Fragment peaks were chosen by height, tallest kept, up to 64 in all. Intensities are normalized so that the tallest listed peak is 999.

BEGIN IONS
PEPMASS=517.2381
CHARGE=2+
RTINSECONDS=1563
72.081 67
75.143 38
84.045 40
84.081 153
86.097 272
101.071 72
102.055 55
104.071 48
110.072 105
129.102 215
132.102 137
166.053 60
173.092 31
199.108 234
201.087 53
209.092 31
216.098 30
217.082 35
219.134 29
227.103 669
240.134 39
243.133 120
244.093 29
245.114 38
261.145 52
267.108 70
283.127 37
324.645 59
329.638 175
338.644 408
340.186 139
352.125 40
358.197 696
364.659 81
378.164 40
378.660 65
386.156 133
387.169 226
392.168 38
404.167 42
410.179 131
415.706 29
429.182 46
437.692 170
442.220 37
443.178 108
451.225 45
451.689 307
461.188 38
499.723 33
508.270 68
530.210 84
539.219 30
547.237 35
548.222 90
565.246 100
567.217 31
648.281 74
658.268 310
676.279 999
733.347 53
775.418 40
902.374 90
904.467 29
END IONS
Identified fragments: b6 at 676.279, y3 at 358.197, int PE at 227.103, b6²⁺ at 338.644, b6-H2O at 658.268, b8²⁺ at 451.689, imm(L/I) at 86.097, int PE-CO at 199.108, b7²⁺ at 387.169, b6-H2O²⁺ at 329.638, y3-H2O at 340.186, y1 at 132.102, b3-H2O at 386.156, int HGSQ at 410.179, y2-H2O at 243.133, b4-H2O at 443.178, imm(H) at 110.072, b5 at 548.222, b8 at 902.374, b5-H2O at 530.210, a6 at 648.281, imm(Q) at 101.071, b2 at 267.108, b7-NH3²⁺ at 378.660, imm(E) at 102.055, y2 at 261.145, b3 at 404.167, imm(E-H2O) at 84.045, b7-H2O²⁺ at 378.164, b4 at 461.188, int PE-H2O at 209.092, int SQ at 216.098
Suggested sequence: HEHGSQPEL
Match confidence: 99%
Modifications: none
Elemental formula: C43H64N14O16
Error: -0.8 ppm
Explained intensity: 77%
Backbone bonds with an ion: 7 of 8
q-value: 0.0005
Taxon: Homo sapiens
Order not shown by the fragments: H1-E2

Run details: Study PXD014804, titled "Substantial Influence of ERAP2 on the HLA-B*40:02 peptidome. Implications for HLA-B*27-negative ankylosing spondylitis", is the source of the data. Taxon: Homo sapiens. Sample conditions: strain: HMy2.C1R transfected with HLA-B*40:02; material: B lymphoblastoid cells; extract: HLA class I-bound peptides (W6/32 immunoaffinity, acid elution). The experiment did not involve protease digestion of the sample. Which instrument and fragmentation? Q Exactive and HCD.